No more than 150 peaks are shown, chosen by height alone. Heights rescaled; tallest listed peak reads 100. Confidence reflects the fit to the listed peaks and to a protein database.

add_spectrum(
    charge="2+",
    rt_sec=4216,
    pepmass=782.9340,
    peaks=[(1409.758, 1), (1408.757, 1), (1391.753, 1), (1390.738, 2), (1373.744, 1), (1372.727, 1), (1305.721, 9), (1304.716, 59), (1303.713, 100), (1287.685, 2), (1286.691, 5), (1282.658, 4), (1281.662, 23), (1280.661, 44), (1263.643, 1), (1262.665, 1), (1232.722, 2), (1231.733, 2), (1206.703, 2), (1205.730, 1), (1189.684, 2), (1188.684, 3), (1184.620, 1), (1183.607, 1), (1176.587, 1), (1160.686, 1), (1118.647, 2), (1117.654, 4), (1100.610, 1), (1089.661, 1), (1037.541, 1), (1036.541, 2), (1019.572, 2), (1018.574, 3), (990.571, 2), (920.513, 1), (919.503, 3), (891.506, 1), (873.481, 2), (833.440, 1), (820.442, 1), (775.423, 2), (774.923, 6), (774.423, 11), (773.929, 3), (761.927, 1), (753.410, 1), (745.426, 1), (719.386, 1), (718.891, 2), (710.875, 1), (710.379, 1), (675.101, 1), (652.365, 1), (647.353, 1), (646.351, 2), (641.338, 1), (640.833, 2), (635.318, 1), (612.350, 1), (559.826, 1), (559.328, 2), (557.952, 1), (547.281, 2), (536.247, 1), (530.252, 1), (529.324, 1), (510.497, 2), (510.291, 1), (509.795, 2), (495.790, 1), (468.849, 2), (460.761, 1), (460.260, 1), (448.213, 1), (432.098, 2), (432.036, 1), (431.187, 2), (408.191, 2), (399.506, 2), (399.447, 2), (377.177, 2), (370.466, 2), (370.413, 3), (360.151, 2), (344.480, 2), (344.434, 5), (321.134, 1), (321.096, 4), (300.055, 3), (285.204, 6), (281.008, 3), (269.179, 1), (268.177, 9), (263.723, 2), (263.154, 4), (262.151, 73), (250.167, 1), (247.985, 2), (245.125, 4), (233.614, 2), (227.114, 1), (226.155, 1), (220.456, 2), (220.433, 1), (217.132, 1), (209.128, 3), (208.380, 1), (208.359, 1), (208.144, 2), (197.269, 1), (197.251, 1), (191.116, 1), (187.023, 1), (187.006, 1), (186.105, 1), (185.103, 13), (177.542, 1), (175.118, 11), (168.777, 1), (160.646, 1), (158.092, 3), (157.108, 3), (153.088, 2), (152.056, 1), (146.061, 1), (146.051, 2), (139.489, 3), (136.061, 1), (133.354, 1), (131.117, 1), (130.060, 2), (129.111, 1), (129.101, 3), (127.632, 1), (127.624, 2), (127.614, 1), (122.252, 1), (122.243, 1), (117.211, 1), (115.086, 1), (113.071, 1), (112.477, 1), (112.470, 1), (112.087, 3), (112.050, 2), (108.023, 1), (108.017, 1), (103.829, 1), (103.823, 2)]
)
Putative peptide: KRPFYQVVVADSR, confident
Mods: none
Monoisotopic mass: 1563.8522 Da
Error: +0.8 ppm
Backbone bonds with an ion: 12 of 12
From protein: Small ribosomal subunit protein bS16 (rpsP, P0A7T5)
Position in protein: 13-25
Annotated peaks: 112.09: imm R-NH3 | 157.11: y1-H2O | 158.09: y1-NH3 | 175.12: y1 | 245.13: y2-NH3 | 262.15: y2 | 263.15: y2 13C | 268.18: b2-NH3 | 269.18: b2-NH3 13C | 285.20: b2 | 360.15: y3-NH3 | 377.18: y3 | 408.19: PFY internal | 431.19: y4-NH3 | 448.21: y4 | 460.26: b7++ | 460.76: b7++ 13C | 509.80: b8++ | 529.32: b4 | 530.25: y5-NH3 | 536.25: PFYQ internal | 547.28: y5 | 559.33: b9++ | 559.83: b9++ 13C | 635.32: PFYQV internal | 640.83: y11++ | 641.34: y11++ 13C | 646.35: y6 | 647.35: y6 13C | 652.37: b11++ | 710.38: y12-NH3++ | 710.88: y12-NH3++ 13C | 718.89: y12++ | 719.39: y12++ 13C | 745.43: y7 | 773.93: parent-H2O++ | 774.42: parent-NH3++ | 774.92: parent-NH3++ 13C | 775.42: parent-NH3++ 13C2 | 820.44: b6 | 873.48: y8 | 919.50: b7 | 920.51: b7 13C | 1018.57: b8 | 1019.57: b8 13C | 1036.54: y9 | 1037.54: y9 13C | 1089.66: a9 | 1100.61: b9-NH3 | 1117.65: b9 | 1160.69: a10 | 1183.61: y10 | 1184.62: y10 13C | 1188.68: b10 | 1189.68: b10 13C | 1262.67: y11-H2O | 1263.64: y11-NH3 | 1280.66: y11 | 1281.66: y11 13C | 1282.66: y11 13C2 | 1286.69: b11-NH3 | 1287.69: b11-NH3 13C | 1303.71: b11 | 1304.72: b11 13C | 1305.72: b11 13C2 | 1372.73: b12-H2O | 1390.74: b12 | 1391.75: b12 13C

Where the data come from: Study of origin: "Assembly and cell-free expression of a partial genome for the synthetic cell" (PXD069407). Experimental condition: material: cell-free expression reaction (PURE system); time: 16 h at 37 °C; extract: tryptic digest. Proteins were subjected to digestion with trypsin. The experiment used Q Exactive as its mass spectrometer.